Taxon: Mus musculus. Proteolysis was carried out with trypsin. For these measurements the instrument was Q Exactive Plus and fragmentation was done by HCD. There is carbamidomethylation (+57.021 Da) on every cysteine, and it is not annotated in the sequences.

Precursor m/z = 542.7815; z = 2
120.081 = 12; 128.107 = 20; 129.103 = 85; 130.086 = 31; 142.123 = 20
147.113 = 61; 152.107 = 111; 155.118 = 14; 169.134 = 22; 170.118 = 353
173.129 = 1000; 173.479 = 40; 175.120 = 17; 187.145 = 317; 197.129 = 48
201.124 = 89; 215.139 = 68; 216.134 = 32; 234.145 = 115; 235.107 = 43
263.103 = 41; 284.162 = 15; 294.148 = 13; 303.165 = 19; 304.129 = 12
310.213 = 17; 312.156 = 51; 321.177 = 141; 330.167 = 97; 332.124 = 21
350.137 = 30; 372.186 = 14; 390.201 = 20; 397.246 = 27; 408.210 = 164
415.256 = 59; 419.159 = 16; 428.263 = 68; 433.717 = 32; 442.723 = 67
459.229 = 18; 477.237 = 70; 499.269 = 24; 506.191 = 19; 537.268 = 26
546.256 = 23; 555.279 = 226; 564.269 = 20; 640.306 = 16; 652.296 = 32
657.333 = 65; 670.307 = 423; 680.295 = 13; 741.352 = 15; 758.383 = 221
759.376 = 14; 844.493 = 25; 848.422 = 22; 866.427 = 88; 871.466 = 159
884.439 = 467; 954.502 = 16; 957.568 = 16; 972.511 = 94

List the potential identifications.
SLK[hydroxyisobutyryl]DFSSSK (90%)

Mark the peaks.
120.08: imm. F, 129.10: y1-18, 130.09: y1-17, 147.11: y1, 173.13: a2, 201.12: b2, 216.13: y2-18, 234.15: y2, 235.11: int FS, 263.10: int DF, 303.17: y3-18, 321.18: y3, 330.17: int K[hydroxyisobutyryl]D, 332.12: int DFS-18, 350.14: int DFS, 390.20: y4-18, 397.25: b3-18, 408.21: y4, 415.26: b3, 433.72: y7-18^2, 442.72: y7^2, 477.24: int K[hydroxyisobutyryl]DF, 499.27: y8^2, 537.27: y5-18, 555.28: y5, 564.27: int K[hydroxyisobutyryl]DFS, 652.30: y6-18, 670.31: y6, 866.43: y7-18, 884.44: y7

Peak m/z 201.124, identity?
At m/z 201.124 the ion is b2, which denotes the first 2 residues (SL), charge 1+.

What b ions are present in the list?
b2 and b3.

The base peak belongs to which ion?
At m/z 173.129: a2, corresponding to the first 2 residues (SL), charge 1+, minus CO.

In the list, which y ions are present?
y1, y2, y3, y4, y5, y6, y7 and y8.